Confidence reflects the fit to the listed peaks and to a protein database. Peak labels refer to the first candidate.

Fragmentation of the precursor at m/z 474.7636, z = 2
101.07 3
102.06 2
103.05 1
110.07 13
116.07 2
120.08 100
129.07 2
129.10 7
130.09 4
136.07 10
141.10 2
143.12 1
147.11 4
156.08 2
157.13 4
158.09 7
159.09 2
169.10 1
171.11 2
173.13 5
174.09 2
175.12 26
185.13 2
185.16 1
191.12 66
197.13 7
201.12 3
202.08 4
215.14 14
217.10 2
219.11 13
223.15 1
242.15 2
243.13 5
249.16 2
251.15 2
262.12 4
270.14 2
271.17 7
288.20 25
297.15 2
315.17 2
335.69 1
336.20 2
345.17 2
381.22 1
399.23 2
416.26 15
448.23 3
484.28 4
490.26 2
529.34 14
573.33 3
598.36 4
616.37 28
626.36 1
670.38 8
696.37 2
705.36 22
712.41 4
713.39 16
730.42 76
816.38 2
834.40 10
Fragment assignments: 101.07: Q immonium | 120.08: F immonium | 158.09: y1-NH3 | 173.13: internal SL-CO | 174.09: internal NS-CO | 175.12: y1 | 191.12: a2 | 201.12: internal SL | 202.08: internal NS | 219.11: b2 | 242.15: internal LQ | 262.12: internal FN | 271.17: y2-NH3 | 288.20: y2 | 297.15: internal NSL-H2O | 315.17: internal NSL | 399.23: y3-NH3 | 416.26: y3 | 529.34: y4 | 598.36: y5-H2O | 616.37: y5 | 712.41: y6-H2O | 713.39: y6-NH3 | 730.42: y6
Assignment: AFNSLQIR
ID confidence: probable
Precursor error: -6.5 ppm
Cleavages seen: 6 of 7
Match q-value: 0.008
Precursor neutral mass: 947.513 Da

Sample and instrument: The digesting enzyme was trypsin. The instrument in this experiment was Q Exactive. Fragment m/z values are singly charged equivalents where a charge could be assigned, and as recorded otherwise.